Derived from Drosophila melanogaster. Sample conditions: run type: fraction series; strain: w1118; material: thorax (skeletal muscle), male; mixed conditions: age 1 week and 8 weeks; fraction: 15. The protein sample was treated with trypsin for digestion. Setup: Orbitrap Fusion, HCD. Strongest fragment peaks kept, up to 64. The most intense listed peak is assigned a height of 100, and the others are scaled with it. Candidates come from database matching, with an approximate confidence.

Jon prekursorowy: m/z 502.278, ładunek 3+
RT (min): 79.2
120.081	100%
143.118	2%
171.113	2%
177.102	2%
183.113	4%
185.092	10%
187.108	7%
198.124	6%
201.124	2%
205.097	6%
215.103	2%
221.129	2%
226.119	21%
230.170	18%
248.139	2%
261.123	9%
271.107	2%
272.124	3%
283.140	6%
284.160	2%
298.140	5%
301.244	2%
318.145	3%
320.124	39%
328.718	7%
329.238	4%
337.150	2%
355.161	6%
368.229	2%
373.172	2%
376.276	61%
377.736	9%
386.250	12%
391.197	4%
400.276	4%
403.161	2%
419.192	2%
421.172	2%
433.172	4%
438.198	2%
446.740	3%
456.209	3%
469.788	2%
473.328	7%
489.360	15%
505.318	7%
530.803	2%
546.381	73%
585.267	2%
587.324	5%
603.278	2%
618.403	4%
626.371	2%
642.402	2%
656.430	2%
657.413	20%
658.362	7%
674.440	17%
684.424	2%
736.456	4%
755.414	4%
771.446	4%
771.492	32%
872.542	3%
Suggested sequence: [Acetyl]-AFGDVTTPQGLK[TMT6plex] (99%)
Formula: C65[13C]4H110N15[15N]O21
Explained intensity: 80%
Protein's organism: Drosophila melanogaster
Precursor neutral mass: 1503.812 Da
Explained peaks: F immonium 120.081, y3 546.381, y1 376.276, int FGD 320.124, y5 771.492, int PQ 226.119, y4-NH3 657.413, tag ion 230.170, y4 674.440, y2 489.360, y5++ 386.250, b2 261.123, y5-NH3++ 377.736, int DV-CO 187.108, int PQG 283.140, int FG 205.097, int PQ-CO 198.124, int VT-H2O 183.113, b4 433.172, b3 318.145, y6 872.542, int GDV 272.124, int GL-CO 143.118, int VT 201.124, y4-H2O 656.430, int GDVT 373.172, int DV 215.103, int FG-CO 177.102, int FGDV 419.192, int GL 171.113